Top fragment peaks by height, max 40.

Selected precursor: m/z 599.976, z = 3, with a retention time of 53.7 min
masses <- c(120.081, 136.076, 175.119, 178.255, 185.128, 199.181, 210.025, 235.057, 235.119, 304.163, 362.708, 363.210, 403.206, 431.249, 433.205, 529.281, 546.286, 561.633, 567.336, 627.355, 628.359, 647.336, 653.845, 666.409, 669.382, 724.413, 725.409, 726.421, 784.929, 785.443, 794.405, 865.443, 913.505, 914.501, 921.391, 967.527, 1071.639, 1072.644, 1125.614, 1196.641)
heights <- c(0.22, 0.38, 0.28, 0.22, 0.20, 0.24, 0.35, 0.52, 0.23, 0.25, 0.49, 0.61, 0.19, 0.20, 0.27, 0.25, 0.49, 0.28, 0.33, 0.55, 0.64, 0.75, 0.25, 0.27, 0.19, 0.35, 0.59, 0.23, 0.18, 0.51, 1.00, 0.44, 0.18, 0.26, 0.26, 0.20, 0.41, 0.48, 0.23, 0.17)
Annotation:
y1	175.119
y2	304.163
y3	433.205
y4	546.286
y5	647.336
y6	794.405
y7	865.443
y13^3	529.281
y14^3	561.633
immonium F	120.081
Matches:
  DPHLNKDLAFTLEER 99%
Mods: none
Chemical formula: C79H124N22O26
Backbone bonds with an ion: 9 of 14
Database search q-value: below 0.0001
Precursor neutral mass: 1796.906 Da

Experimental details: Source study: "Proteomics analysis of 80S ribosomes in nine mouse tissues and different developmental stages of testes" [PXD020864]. Sample source (organism): Mus musculus. Experimental condition: material: kidney; time: adult; extract: 80S ribosome (monosome) proteins. Protein cleavage by trypsin. Fragmentation: HCD; instrument: Orbitrap Fusion Lumos.